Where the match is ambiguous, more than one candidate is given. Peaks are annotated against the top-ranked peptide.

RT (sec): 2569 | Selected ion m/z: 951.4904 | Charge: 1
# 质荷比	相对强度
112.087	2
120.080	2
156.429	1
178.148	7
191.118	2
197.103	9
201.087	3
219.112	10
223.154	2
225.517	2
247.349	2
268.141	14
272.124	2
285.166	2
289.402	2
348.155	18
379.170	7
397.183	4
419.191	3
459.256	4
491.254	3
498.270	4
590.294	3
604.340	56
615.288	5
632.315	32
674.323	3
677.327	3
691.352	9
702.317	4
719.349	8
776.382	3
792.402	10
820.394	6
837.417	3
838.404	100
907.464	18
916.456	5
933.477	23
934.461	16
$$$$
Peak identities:
604.340 y6
219.112 b2 +FA
348.155 b3 +E
419.191 b4 +A
632.315 b6 +GR
719.349 b7 +S
820.394 b8 +T
459.256 y4-NH3
615.288 b6-NH3
702.317 b7-NH3
191.118 a2
691.352 a7
792.402 a8
933.477 precursor-H2O
934.461 precursor-NH3
201.087 internal AE
272.124 internal AEA
285.166 internal AGR
112.087 imm R-NH3
120.080 imm F
Match: FAEAGRSTL (firm)
Error: +1.0 ppm | Cleavages seen: 6 of 8 | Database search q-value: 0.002 | Taxon: Homo sapiens

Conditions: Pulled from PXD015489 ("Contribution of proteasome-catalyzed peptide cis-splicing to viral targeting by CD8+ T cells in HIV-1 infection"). Source organism: Homo sapiens. Recorded for this sample: strain: CD4.221 HLA-C*03:03 transfectant; material: B cell line cells; treatment: HIV-1 NL4-3 infection; extract: HLA class I-bound peptides (W6/32 immunoprecipitation). Sample preparation did not include digestion with a protease. Instrument | Orbitrap Fusion Lumos.